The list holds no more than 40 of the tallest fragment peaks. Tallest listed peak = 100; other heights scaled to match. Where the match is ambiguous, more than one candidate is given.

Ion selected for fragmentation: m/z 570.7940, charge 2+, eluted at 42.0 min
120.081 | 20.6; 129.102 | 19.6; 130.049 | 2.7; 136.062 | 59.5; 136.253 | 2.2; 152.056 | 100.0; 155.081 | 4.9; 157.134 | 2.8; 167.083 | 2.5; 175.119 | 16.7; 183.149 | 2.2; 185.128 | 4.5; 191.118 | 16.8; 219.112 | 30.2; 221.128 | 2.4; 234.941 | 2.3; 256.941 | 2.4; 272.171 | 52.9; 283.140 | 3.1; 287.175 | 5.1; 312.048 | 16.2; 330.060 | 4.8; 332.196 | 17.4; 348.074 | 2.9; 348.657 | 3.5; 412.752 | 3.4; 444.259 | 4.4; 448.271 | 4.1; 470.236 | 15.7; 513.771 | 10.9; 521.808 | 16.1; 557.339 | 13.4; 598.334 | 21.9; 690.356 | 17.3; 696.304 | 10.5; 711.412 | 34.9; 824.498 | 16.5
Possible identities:
  FAILKES[Phospho]PR | secure, 99%
Mods: phosphorylation on S7
Molecular formula: C49H82N13O16P
Calculated mass: 1139.5740 Da
Precursor mass error: -0.5 ppm
Explained intensity: 51%
Measured neutral mass: 1139.573 Da
Identified fragments: y2 = 272.171, y6-H3PO4 = 711.412, b2 = 219.112, y5-H3PO4 = 598.334, Imm-F = 120.081, b3 = 332.196, a2 = 191.118, y1 = 175.119, y7-H3PO4 = 824.498, precursor-H3PO4 2+ = 521.808, y4-H3PO4 = 470.236, y5 = 696.304, internal AI = 185.128, y8-H3PO4 2+ = 448.271, y5 2+ = 348.657, y7-H3PO4 2+ = 412.752, internal AI-CO = 157.134

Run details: The sample derives from Homo sapiens. The sample: material: cancer cell line. The protease used was trypsin. The measurements were made on Q Exactive Plus.